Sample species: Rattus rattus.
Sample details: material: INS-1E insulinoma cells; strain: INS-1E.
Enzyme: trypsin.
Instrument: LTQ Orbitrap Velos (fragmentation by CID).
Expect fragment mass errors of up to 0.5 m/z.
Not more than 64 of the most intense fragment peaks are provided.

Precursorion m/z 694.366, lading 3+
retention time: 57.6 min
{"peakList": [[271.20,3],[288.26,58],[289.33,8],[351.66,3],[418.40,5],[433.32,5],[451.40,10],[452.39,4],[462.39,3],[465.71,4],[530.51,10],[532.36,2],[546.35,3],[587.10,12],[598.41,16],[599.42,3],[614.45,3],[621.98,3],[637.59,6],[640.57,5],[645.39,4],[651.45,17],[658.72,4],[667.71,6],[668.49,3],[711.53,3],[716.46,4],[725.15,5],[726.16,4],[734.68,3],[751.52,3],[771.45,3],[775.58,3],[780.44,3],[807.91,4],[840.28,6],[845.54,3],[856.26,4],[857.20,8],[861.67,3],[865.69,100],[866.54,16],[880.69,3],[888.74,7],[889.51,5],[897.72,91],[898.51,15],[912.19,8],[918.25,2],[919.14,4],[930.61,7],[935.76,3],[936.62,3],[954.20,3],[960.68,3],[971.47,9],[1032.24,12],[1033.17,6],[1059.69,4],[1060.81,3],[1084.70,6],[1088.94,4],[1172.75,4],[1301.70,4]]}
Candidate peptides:
1) [iTRAQ8plex]-QLRVEELEM[Oxidation]TEDIR	0.99
Backbone bonds with an ion: 10 of 13
What each peak is: 288.26 is y2, 532.36 is y4, 780.44 is y6, 433.32 is b1, 546.35 is b2, 930.61 is b5, 1059.69 is b6, 530.51 is b6^2, 1172.75 is b7, 587.10 is b7^2, 1301.70 is b8, 651.45 is b8^2, 725.15 is b9^2, 775.58 is b10^2, 897.72 is b12^2, 954.20 is b13^2, 271.20 is y2-17, 1060.81 is b6 iso1